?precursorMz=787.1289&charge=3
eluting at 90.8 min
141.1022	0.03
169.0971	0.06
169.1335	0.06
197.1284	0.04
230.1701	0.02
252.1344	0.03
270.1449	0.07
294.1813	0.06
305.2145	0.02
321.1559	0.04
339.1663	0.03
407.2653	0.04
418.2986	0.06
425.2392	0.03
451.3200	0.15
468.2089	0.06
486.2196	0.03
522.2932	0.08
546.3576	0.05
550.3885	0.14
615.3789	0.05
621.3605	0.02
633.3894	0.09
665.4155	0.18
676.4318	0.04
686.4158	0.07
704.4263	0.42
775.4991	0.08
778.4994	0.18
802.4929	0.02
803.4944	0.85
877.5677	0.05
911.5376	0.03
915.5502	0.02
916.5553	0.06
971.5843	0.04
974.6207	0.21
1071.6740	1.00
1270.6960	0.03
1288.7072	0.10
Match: [TMTpro]-LQSAVPATSEPPVLDVK[TMTpro] (confidence 0.99)
Monoisotopic mass: 2358.3656 Da | Error: -0.3 ppm | Bond coverage: 13 of 16 | Source protein: Cytochrome b-c1 complex subunit Rieske, mitochondrial (Uqcrfs1, P20788) | Protein's organism: Rattus norvegicus | Neutral mass: 2358.365 Da | Specificity: one end was not made by the enzyme
Fragment ions:
y1 451.3200
y2 550.3885
y3 665.4155
y4 778.4994
y5 877.5677
y6 974.6207
y7 1071.6740
b1 418.2986
b2 546.3576
b3 633.3894
b4 704.4263
b5 803.4944
b7 971.5843
b10 1288.7072
b3-H2O 615.3789
b4-H2O 686.4158
b10-H2O 1270.6960
a4 676.4318
a5 775.4991
PA-CO internal 141.1022
PA internal 169.0971
VP-CO internal 169.1335
VP internal 197.1284
PAT-H2O internal 252.1344
PAT internal 270.1449
PPV internal 294.1813
PPVL internal 407.2653
PVLD internal 425.2392
PATSE internal 486.2196
PPVLD internal 522.2932
PPVLDV internal 621.3605
cleaved tag 305.2145

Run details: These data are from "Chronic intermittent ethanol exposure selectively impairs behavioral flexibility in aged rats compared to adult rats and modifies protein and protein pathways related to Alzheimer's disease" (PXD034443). The sample analysed here came from Rattus norvegicus. Sample conditions: material: hippocampus; time: young adult (8 weeks old at start); tmt mix: ethanol gavage and water gavage rats; fraction: 3. Protease: trypsin. The mass spectrometer used for acquisition was Q Exactive HF.